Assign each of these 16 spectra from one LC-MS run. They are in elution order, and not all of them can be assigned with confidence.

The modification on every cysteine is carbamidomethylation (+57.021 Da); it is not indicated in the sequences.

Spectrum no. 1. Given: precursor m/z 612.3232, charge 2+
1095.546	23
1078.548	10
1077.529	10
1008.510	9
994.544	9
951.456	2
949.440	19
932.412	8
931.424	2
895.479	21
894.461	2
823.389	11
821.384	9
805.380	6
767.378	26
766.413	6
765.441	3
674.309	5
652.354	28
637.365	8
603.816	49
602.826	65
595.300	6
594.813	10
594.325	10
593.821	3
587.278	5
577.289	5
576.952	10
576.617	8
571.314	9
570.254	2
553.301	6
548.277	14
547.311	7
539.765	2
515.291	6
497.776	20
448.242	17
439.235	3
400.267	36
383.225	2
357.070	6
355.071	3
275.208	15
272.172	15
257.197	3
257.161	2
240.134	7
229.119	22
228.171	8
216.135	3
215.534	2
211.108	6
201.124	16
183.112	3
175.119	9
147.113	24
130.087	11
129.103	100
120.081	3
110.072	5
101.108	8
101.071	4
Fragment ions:
mz,ion
129.103,y1-18
603.816,prec-17^2
147.113,y1
1095.546,y9
949.440,b8
275.208,y2
548.277,y9^2
130.087,y1-17
1077.529,b9
821.384,b7
1008.510,y8
101.108,a1
637.365,y5
932.412,b8-17
766.413,y6
674.309,b6
587.278,b5
101.071,Q immonium
120.081,F immonium
257.197,y2-18
216.135,b2
570.254,b5-17
539.765,y9-17^2
894.461,y7
931.424,b8-18
Shortlist:
1. KSNQESFQKK (0.99)
Modified residues: none; Mass error: +1.0 ppm; Protein: Dihydrolipoyllysine-residue succinyltransferase component of 2-oxoglutarate dehydrogenase complex, mitochondrial (100120735, A0A7M7G6E5); Residues: 296-305; Measured neutral mass: 1222.632 Da

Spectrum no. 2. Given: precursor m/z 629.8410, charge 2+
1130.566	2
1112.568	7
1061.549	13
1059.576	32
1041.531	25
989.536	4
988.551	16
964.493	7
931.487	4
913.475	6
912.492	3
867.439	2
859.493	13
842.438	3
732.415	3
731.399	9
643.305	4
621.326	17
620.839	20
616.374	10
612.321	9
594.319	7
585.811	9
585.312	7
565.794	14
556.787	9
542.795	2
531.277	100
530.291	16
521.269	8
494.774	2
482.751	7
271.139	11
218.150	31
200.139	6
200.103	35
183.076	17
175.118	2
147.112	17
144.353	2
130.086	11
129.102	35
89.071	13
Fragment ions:
mz,ion
129.102,y1-18
200.103,b2
1059.576,y9
218.150,y2
1041.531,b9
620.839,prec-18^2
621.326,prec-17^2
183.076,b2-17
147.112,y1
988.551,y8
530.291,y9^2
859.493,y7
271.139,b3
130.086,y1-17
616.374,y5
731.399,y6
556.787,b10^2
585.811,y10-17^2
521.269,b9^2
594.319,y10^2
1112.568,b10
585.312,y10-18^2
200.139,y2-18
643.305,b6
912.492,b8
494.774,y8^2
Shortlist:
1. AQAEKDRLEAK (0.99)
Modified residues: none; Mass error: -0.2 ppm; Protein: Trichohyalin (100123358, A0A7M7IVG6); Residues: 702-712; Measured neutral mass: 1257.667 Da

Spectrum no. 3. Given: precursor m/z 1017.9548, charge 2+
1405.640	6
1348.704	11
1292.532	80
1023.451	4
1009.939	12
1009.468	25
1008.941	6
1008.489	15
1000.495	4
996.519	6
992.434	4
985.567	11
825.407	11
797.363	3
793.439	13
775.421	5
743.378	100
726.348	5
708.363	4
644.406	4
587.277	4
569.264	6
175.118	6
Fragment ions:
mz,ion
743.378,y6
1292.532,b11
175.118,y1
1008.941,prec-18^2
569.264,internal PRGEE
726.348,y6-17
992.434,b8
Shortlist:
1. SPEEFHHQQGDPRGEER (0.60)
Measured neutral mass: 2033.895 Da

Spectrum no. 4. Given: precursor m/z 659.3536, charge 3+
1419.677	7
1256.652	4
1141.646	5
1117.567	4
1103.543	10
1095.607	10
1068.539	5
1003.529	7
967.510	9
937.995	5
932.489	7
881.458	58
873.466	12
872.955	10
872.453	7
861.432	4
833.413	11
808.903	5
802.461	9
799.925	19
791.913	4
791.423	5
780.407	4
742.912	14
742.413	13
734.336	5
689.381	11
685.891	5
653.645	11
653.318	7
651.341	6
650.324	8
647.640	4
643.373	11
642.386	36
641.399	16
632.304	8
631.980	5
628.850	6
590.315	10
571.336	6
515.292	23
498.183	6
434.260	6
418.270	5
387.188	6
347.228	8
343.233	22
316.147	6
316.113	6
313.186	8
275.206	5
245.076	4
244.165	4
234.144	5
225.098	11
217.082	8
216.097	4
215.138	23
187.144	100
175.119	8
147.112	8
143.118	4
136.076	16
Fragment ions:
mz,ion
187.144,a2
881.458,y15^2
215.138,b2
343.233,y3
799.925,y14^2
136.076,Y immonium
742.912,y13^2+i
742.413,y13^2
872.955,y15-18^2+i
147.112,y1
872.453,y15-18^2
571.336,y10^2
628.850,y11^2
808.903,b14-17^2
937.995,y16^2
Shortlist:
1. TLYDNLDGNKENKKPVK (0.99)
Modified residues: none; Mass error: +0.8 ppm; Protein: Transmembrane protein 214-A (A0A7M7G2A7); Residues: 52-68; Measured neutral mass: 1975.039 Da

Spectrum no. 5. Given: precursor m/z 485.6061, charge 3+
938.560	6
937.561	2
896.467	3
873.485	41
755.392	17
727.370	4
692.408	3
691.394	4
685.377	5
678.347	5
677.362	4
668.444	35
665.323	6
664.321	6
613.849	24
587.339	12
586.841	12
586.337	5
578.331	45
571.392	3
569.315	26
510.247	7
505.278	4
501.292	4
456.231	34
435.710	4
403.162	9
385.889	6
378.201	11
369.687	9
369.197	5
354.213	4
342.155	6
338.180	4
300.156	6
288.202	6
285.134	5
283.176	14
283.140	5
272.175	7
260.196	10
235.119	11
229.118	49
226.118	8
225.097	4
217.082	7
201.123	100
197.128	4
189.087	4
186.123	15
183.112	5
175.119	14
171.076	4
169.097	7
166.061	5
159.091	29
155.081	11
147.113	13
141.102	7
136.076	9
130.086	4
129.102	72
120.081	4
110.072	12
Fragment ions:
mz,ion
201.123,a2
129.102,y1-18
229.118,b2
578.331,y10^2
873.485,y7
613.849,y11^2
283.176,internal PGK
147.113,y1
260.196,y2
226.118,internal APG
300.156,b3
385.889,y10^3
130.086,y1-17
354.213,internal APGK
501.292,y8^2
677.362,y5
Shortlist:
1. DLAPGKPVKCEIK (0.99)
Modified residues: only the fixed ones; Mass error: +0.1 ppm; Protein: Aconitate hydratase, mitochondrial (A0A7M7IW42); Residues: 737-749; Measured neutral mass: 1453.796 Da
Likely interfering peptide: TDWISHGR, charge 2, m/z 486.24; its peaks: y1 175.119, b2 217.082, y3 369.197, b3 403.162, y4 456.231, y5 569.315, y6 755.392

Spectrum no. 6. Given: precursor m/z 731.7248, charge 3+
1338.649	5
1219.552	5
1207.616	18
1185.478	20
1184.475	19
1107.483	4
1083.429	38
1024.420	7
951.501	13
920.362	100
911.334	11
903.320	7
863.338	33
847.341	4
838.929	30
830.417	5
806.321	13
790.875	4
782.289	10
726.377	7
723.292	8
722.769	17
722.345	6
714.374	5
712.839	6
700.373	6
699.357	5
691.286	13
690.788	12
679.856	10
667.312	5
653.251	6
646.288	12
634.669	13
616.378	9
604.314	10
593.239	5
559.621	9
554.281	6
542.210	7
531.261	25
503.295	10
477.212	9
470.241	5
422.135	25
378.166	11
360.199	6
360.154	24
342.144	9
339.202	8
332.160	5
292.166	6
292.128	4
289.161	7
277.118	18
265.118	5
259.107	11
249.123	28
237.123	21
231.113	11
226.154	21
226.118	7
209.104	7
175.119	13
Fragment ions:
mz,ion
838.929,y15^2
1207.616,y11
175.119,y1
951.501,y17^2
634.669,y17^3
503.295,y5
604.314,y11^2
616.378,y6
726.377,y13^2
292.166,b2
1338.649,y12
830.417,y15-17^2
Shortlist:
1. YKPKPQIMPNENHLVASAR (0.90)
Modified residues: none; Mass error: +0.1 ppm; Protein: Phosphatidylinositol-3-phosphatase SAC1 (100122262, A0A7M7M838); Residues: 274-292; Measured neutral mass: 2192.153 Da
Likely interfering peptide: EFTYGGCDGNANR, charge 2, m/z 730.80; its peaks: b2 277.118, y2 289.161, y3 360.199, b3 378.166, y5 531.261, y6 646.288, y7 806.321, y8 863.338, y9 920.362, y10 1083.429, y11 1184.475

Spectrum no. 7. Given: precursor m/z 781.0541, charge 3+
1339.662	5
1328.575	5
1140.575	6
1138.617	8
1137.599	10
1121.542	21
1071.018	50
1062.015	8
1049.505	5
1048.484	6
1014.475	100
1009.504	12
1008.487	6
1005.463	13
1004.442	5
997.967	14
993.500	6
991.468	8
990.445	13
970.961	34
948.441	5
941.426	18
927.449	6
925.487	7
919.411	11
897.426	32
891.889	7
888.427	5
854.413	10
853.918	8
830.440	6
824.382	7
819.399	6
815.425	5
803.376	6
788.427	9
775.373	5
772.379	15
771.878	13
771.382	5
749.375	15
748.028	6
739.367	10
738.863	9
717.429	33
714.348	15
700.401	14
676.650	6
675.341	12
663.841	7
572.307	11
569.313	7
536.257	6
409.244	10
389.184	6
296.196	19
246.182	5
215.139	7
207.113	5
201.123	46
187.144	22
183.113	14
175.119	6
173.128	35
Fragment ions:
mz,ion
1014.475,y17^2
1071.018,y18^2
201.123,b2
173.128,a2
970.961,y16^2
897.426,y15^2
187.144,internal TI-28
1121.542,y19^2
296.196,b3-18
714.348,y18^3
183.113,b2-18
700.401,y5
1005.463,y17-18^2
1009.504,y8
572.307,y4
1137.599,y9
409.244,y3
739.367,y12^2+i
738.863,y12^2
1062.015,y18-18^2
215.139,internal TI
536.257,b10-18^2
1048.484,b18^2
676.650,y17^3
748.028,y19^3
815.425,y6
1339.662,y11
775.373,prec-17^3
246.182,y2
888.427,y15-18^2
Shortlist:
1. VTISFSTEHSDKGHDKYYVK (0.99)
Modified residues: none; Mass error: +0.8 ppm; Measured neutral mass: 2340.140 Da

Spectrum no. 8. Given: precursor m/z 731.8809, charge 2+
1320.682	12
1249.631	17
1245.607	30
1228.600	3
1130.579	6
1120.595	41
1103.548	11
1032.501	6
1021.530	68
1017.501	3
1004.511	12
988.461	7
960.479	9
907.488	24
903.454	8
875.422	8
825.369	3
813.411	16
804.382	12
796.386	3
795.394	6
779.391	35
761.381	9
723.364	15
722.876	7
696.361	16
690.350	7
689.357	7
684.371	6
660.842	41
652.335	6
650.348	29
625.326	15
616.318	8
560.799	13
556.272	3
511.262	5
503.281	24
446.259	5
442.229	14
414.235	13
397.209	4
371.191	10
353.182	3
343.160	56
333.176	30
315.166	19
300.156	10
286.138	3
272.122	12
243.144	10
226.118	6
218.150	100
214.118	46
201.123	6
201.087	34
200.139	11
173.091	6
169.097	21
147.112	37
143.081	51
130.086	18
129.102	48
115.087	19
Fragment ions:
mz,ion
218.150,y2
1021.530,y9
343.160,b4
143.081,b2
129.102,y1-18
214.118,b3
660.842,y12^2
1120.595,y10
147.112,y1
779.391,y7
201.087,internal AE
1245.607,b12
333.176,y3
650.348,y6
907.488,y8
503.281,y5
315.166,y3-18
115.087,a2
130.086,y1-17
1249.631,y11
696.361,y13^2
813.411,b8
723.364,prec-17^2
625.326,y11^2
442.229,b5
560.799,y10^2
414.235,a5
1320.682,y12
1004.511,y9-17
272.122,internal AAE
200.139,y2-18
300.156,internal AEV
371.191,internal AAEV
243.144,internal NK
960.479,b9
761.381,y7-18
616.318,y11-18^2
722.876,prec-18^2
201.123,y2-17
652.335,y12-17^2
795.394,b8-18
1130.579,b11
173.091,internal AE-28
684.371,b7
511.262,y9^2
446.259,y4
1017.501,b10
796.386,b8-17
286.138,internal GLD
556.272,b6
Shortlist:
1. AAAEVNKEFGLDAK (0.99)
Modified residues: none; Mass error: +0.6 ppm; Measured neutral mass: 1461.747 Da

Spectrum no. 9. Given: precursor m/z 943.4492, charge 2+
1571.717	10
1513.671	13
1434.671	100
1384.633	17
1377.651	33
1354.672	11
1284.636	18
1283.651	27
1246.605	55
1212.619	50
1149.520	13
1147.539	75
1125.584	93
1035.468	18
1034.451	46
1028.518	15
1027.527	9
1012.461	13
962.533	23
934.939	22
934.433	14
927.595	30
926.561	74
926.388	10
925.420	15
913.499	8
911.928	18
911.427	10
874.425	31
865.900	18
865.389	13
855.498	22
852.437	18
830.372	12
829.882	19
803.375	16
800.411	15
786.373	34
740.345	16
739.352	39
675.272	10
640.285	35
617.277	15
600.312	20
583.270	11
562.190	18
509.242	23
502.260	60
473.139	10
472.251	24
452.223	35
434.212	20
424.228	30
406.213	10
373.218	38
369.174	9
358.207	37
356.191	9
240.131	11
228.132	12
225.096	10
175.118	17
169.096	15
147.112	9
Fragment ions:
mz,ion
1434.671,y13
1147.539,y10
502.260,y4
1246.605,y11
1034.451,y9
739.352,b8
373.218,y3
640.285,b7
452.223,b5
786.373,y14^2
1377.651,y12
874.425,y8
424.228,a5
509.242,b6
934.939,prec-17^2
434.212,b5-18
829.882,y15^2
852.437,b9
1384.633,b14
175.118,y1
803.375,y7
617.277,y5
934.433,prec-18^2
1012.461,b10
865.389,y16^2
1513.671,b15
228.132,b3
225.096,internal SH
1571.717,y14
356.191,y3-17
Shortlist:
1. GVASHGMVLCASVDEPTR (0.99)
Modified residues: only the fixed ones; Mass error: +0.9 ppm; Measured neutral mass: 1884.884 Da

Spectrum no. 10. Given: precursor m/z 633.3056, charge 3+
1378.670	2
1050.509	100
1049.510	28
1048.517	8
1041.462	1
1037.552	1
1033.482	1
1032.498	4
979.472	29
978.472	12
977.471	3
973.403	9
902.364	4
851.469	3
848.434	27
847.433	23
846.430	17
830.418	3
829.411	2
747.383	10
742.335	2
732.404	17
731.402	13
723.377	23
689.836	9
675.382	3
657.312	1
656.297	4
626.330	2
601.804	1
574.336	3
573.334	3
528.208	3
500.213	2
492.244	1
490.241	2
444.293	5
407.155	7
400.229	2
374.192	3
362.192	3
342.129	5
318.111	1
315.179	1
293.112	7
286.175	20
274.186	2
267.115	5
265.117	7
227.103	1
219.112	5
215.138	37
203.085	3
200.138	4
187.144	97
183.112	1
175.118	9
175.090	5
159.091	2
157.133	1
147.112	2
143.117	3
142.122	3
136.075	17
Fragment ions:
mz,ion
723.377,y6
136.075,Y immonium
689.836,y11^2
175.118,y1
407.155,b3
293.112,b2
265.117,a2
362.192,y6^2
851.469,y7
400.229,y3
1378.670,y11
626.330,y5
159.091,W immonium
1037.552,y8
Shortlist:
1. YENIPEDWKPPEPQR (0.90)
Modified residues: none; Mass error: -3.0 ppm; Protein: Eukaryotic translation initiation factor 3 subunit B (A0A7M7GFP2); Residues: 145-159; Measured neutral mass: 1896.895 Da

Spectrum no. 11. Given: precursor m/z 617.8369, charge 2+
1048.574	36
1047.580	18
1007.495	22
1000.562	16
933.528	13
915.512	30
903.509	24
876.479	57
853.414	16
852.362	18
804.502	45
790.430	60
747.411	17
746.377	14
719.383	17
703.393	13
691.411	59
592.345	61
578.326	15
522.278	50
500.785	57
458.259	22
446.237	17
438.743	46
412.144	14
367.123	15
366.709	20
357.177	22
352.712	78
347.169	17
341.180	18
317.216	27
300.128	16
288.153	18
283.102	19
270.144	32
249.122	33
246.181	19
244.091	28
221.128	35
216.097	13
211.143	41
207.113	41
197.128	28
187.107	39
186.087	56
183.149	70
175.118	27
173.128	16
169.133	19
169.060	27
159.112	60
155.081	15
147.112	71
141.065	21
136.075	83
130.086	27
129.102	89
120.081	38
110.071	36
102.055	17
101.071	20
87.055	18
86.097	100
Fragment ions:
mz,ion
86.097,L/I immonium
129.102,y1-18
147.112,y1
159.112,a2
876.479,y8
438.743,y8^2
187.107,b2
120.081,F immonium
270.144,b3-18
130.086,y1-17
357.177,internal TAPS
341.180,b4-18
288.153,b3
102.055,E immonium
Shortlist:
1. SVTAPSGVIFEK (0.90)
Modified residues: none; Mass error: -1.0 ppm; Protein: Protoporphyrinogen oxidase (100122823, A0A7M7G8J7); Residues: 42-53; Measured neutral mass: 1233.659 Da
Likely interfering peptide: ANNELVFQAVK, charge 2, m/z 616.83; its peaks: b2 186.087, y2 246.181, b3 300.128, y3 317.216, y5 592.345, y6 691.411, y9 1047.580

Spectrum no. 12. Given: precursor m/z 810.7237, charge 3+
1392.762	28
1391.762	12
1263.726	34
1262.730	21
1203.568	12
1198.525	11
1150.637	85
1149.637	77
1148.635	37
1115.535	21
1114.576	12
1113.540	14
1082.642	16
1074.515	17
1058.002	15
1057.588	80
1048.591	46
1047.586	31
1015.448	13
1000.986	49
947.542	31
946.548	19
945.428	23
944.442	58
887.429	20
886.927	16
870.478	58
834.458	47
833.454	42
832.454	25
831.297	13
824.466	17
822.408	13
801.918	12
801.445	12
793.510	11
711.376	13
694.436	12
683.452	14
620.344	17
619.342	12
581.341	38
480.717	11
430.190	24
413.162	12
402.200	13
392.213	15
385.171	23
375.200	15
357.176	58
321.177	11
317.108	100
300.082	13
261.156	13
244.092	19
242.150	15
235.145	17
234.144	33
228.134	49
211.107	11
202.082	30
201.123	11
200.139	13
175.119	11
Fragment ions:
mz,ion
317.108,b3
1057.588,y9
357.176,internal ENL
944.442,y16^2
1000.986,y17^2
234.144,y2
202.082,b2
430.190,b4
887.429,y15^2+i
886.927,y15^2
402.200,a4
300.082,b3-17
822.408,y14^2
413.162,b4-17
Shortlist:
1. SNDLLDEEDDNIPKEENLISK (0.90)
Modified residues: none; Mass error: +1.9 ppm; Protein: CCHC-type domain-containing protein (A0A7M7Q1B0); Residues: 166-186; Measured neutral mass: 2429.149 Da

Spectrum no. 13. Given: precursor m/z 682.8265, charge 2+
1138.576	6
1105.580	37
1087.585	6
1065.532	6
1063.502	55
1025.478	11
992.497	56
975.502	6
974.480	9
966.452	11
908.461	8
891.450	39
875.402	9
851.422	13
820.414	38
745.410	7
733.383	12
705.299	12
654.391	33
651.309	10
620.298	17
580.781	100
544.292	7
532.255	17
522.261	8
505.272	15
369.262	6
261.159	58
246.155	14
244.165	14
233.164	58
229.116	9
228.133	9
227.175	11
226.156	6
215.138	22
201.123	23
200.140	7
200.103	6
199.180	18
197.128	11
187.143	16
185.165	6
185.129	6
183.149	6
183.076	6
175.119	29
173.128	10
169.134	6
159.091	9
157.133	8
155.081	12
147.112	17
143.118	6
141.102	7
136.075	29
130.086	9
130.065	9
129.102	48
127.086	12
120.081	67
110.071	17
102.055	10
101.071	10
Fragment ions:
mz,ion
580.781,y10^2
120.081,F immonium
1063.502,y9
175.119,y1
532.255,y9^2
246.155,y2
851.422,y7
966.452,y8
651.309,y5
102.055,E immonium
522.261,y4
Shortlist:
1. FGPPDSLEFEAR (0.99)
Modified residues: none; Mass error: -1.7 ppm; Measured neutral mass: 1363.638 Da

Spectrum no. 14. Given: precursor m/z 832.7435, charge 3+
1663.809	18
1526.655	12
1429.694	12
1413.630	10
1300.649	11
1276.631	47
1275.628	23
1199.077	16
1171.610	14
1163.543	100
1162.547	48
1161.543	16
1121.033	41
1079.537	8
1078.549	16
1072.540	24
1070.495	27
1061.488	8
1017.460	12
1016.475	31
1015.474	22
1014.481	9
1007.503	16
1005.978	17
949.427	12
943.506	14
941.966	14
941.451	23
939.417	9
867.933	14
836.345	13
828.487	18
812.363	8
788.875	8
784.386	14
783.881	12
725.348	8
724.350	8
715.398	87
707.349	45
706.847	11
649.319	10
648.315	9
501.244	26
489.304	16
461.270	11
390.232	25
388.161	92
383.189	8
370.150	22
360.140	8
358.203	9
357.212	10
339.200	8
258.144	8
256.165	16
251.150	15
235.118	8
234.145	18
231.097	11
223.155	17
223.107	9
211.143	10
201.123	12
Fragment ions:
mz,ion
715.398,y7
1121.033,y20^2
1070.495,y19^2
390.232,y4
1072.540,y10
941.451,y17^2
1663.809,y15
234.145,y2
828.487,y8
1005.978,y18^2
256.165,b3
1161.543,y21-18^2
489.304,y5
1199.077,y22^2
867.933,y16^2
943.506,y9
784.386,y14^2+i
1171.610,y11
783.881,y14^2
1429.694,y13
706.847,y13-17^2
1300.649,y12
357.212,b4
358.203,y7^2
258.144,internal GVT
339.200,b4-18
383.189,internal PEVG
360.140,internal TEE
1061.488,y19-18^2
Shortlist:
1. VGVTEEFAPHEEVEDIPEVGVSK (0.99)
Modified residues: none; Mass error: +0.8 ppm; Measured neutral mass: 2495.209 Da
Likely interfering peptide: SYHIFYQMMSGAVK, charge 2, m/z 831.39; its peaks: b3 388.161, y5 461.270, b4 501.244, b5 648.315

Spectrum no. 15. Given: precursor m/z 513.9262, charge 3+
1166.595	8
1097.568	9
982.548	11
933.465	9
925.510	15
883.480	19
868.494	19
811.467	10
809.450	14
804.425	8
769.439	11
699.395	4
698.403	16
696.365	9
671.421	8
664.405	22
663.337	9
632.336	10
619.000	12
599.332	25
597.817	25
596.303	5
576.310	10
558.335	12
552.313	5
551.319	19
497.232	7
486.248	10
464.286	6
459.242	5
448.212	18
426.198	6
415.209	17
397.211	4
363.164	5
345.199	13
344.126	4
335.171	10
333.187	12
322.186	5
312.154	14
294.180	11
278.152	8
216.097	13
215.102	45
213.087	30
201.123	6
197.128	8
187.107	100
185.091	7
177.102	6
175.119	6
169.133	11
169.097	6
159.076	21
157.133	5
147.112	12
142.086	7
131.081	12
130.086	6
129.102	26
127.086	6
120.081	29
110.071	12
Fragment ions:
mz,ion
187.107,a2
215.102,b2
129.102,y1-18
597.817,y11^2
599.332,y5
883.480,y8
415.209,y3
698.403,y6
312.154,internal PDV
110.071,H immonium
147.112,y1
982.548,y9
769.439,y7
486.248,y4
1097.568,y10
663.337,y12^2
278.152,y2
497.232,internal PDVNA
426.198,internal PDVN
130.086,y1-17
322.186,internal LAH
596.303,internal PDVNAV
344.126,internal MPD
Shortlist:
1. DVMPDVNAVLAHMK (0.99)
Modified residues: none; Mass error: -1.1 ppm; Protein: Glucose-6-phosphate isomerase (100115189, A0A7M6UW58); Residues: 121-134; Measured neutral mass: 1538.757 Da

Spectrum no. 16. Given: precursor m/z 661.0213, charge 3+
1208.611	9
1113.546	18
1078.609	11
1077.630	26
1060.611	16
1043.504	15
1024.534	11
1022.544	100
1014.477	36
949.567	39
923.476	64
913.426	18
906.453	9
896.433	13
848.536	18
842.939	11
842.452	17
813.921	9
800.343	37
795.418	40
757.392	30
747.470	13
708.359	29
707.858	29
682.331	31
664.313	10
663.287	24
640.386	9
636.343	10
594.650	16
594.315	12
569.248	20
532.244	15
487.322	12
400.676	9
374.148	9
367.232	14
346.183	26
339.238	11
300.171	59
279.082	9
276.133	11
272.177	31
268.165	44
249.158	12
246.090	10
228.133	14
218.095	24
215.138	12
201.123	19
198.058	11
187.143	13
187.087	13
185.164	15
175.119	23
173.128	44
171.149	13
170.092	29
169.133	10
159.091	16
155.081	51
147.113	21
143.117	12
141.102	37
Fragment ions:
mz,ion
268.165,internal LPG
173.128,a2
949.567,b10-18
800.343,y7
1014.477,y9
757.392,y14^2
708.359,y13^2+i
707.858,y13^2
346.183,y3
663.287,y6
175.119,y1
201.123,b2
913.426,y8
1113.546,y10
842.452,y16^2
594.650,y17^3+i
532.244,y5
367.232,internal PGIV
594.315,y17^3
1208.611,y11-18
400.676,y7^2
Shortlist:
1. SLPGIVSTLVTLHMADGNR (0.99)
Modified residues: none; Mass error: -2.1 ppm; Measured neutral mass: 1980.042 Da

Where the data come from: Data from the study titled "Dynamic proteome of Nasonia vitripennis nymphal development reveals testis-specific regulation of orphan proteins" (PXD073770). Sample species: Nasonia vitripennis. Protein cleavage by trypsin. The spectra were recorded on Q Exactive HF.